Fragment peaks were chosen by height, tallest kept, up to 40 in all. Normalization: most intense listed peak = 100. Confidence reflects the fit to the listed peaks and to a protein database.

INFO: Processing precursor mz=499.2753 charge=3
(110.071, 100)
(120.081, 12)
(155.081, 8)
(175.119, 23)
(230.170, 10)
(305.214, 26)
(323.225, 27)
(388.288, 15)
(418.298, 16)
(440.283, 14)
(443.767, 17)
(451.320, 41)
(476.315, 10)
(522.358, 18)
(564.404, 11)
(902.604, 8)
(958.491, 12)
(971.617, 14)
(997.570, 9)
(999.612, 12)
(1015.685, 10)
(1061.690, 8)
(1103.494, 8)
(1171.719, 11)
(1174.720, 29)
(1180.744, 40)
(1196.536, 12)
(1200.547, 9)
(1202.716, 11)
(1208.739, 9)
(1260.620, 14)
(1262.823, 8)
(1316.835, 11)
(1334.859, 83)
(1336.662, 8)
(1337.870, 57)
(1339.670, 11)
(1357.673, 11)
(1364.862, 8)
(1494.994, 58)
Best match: [+304.2071]-IVQM[+15.9949]TEAEVR
Probability correct: 60%
Marked peaks: 305.214 -> whole tag; 175.119 -> y1; 418.298 -> b1

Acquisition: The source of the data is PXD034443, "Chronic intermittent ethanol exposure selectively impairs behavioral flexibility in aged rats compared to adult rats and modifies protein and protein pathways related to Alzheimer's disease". Species of origin: Rattus norvegicus. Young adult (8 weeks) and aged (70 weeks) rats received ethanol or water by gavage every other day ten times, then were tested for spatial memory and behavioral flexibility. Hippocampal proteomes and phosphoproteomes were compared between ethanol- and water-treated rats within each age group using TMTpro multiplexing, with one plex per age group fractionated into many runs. Conditions of this sample: material: hippocampus; time: aged (70 weeks old at start); tmt mix: ethanol gavage and water gavage rats; fraction: 20. Peptides were generated by digestion with trypsin. Note that the instrument was Q Exactive HF.